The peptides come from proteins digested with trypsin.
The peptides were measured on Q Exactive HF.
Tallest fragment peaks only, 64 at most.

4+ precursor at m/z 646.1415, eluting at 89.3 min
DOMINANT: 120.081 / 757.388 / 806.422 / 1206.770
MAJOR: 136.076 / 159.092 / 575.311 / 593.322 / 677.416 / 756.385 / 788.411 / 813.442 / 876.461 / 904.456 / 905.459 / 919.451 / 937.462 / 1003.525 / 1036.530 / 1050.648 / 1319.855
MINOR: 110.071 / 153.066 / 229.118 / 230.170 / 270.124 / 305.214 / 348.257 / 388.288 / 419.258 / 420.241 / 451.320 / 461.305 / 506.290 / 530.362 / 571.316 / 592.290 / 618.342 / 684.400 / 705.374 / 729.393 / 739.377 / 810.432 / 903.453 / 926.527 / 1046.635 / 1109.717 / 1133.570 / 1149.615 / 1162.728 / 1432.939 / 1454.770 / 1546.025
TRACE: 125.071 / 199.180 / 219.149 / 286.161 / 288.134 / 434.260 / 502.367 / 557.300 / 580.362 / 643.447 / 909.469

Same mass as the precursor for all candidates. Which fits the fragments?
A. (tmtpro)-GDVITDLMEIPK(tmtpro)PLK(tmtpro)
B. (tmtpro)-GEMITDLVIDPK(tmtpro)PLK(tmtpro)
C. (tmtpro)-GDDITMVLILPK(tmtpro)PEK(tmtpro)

C; (tmtpro)-GDDITMVLILPK(tmtpro)PEK(tmtpro).

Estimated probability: 98%
Assignments: {"whole tag": 305.214, "y1": 451.320, "y2": 580.362, "b3": 592.290, "LPK(tmtpro) internal": 643.447, "y3": 677.416, "b4": 705.374, "b5-H2O": 788.411, "b5": 806.422, "a6": 909.469, "b6-H2O": 919.451, "b6": 937.462, "b7": 1036.530, "y4": 1109.717, "b8": 1149.615, "y5": 1206.770, "y6": 1319.855, "y7": 1432.939, "y8": 1546.025}